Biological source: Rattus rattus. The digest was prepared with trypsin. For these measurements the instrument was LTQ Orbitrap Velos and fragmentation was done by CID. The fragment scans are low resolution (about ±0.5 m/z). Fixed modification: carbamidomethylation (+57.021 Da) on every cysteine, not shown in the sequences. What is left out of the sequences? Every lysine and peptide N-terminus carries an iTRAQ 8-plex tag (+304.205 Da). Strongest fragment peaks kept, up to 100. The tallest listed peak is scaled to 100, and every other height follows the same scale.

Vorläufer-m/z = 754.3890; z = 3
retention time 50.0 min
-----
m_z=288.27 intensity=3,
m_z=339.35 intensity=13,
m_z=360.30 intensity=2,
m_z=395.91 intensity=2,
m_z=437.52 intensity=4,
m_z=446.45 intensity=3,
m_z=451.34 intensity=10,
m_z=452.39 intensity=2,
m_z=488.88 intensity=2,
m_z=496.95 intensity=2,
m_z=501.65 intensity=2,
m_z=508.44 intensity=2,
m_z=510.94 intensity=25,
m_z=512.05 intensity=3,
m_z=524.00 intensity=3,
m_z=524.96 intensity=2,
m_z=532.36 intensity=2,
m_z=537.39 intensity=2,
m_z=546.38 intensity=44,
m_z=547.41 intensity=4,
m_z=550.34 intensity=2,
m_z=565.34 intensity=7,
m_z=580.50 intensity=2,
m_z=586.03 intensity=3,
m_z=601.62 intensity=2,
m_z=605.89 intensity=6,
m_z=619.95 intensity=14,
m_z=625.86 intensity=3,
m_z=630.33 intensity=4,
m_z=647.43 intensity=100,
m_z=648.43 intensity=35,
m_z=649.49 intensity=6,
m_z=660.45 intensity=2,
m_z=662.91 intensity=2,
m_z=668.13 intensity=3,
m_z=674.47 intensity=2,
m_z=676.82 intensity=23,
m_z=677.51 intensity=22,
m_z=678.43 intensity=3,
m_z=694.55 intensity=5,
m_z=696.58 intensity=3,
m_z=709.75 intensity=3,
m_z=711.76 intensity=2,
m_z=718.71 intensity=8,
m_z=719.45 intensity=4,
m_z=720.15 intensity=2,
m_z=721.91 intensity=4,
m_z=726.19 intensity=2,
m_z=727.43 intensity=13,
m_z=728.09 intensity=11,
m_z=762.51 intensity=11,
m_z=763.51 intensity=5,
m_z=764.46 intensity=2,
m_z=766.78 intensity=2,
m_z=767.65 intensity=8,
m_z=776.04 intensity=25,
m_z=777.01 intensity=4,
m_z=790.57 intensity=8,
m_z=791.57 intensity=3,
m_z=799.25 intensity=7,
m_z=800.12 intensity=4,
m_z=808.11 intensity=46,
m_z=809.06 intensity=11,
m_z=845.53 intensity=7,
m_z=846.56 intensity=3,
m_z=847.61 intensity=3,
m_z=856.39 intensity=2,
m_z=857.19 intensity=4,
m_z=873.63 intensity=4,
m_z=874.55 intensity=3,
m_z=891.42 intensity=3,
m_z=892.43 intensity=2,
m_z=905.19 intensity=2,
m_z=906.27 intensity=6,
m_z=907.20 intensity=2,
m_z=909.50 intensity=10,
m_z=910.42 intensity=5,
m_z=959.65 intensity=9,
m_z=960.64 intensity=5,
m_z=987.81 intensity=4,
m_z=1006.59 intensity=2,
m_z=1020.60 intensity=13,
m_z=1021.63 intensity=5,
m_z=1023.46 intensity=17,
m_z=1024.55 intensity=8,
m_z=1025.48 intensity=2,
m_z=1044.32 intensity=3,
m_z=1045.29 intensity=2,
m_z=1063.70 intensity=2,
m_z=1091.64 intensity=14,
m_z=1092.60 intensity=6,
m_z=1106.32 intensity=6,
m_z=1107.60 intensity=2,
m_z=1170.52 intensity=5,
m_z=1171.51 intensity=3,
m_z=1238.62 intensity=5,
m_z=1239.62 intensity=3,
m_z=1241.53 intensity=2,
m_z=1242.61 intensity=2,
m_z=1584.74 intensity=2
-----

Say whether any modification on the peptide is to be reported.
Yes, the peptide is modified: oxidation on M10.

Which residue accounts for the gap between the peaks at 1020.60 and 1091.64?
A difference of 71.04 is observed; it matches alanine (A), residue mass 71.04.

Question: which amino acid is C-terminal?
The residue is arginine (R).

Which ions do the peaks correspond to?
y2 288.27, y3 451.34, y4 550.34, y5 647.43, y6 762.51, y7 909.50, y8 1023.46, y9 1170.52, y9(2+) 586.03, b3(2+) 339.35, b4 790.57, b6 1020.60, b6(2+) 510.94, b7 1091.64, b7(2+) 546.38, b8 1238.62, b8(2+) 619.95, b11(2+) 808.11, b15(2+) 1044.32, y12-H2O(2+) 727.43, b5-H2O 873.63, b9(2+) or y11-H2O(2+) 676.82, y3 isotope 452.39, y5 isotope 648.43, y6 isotope 763.51, b4 isotope 791.57, y7 isotope 910.42, b6 isotope 1021.63, y8 isotope 1024.55, b7 isotope 1092.60, y9 isotope 1171.51, b8 isotope 1239.62

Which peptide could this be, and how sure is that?
#1 RTDLTEAFNM[+15.9949]DPVYLR, 0.99

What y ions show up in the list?
y2, y3, y4, y5, y6, y7, y8 and y9.

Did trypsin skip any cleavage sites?
Yes; the enzyme missed 1, after R1.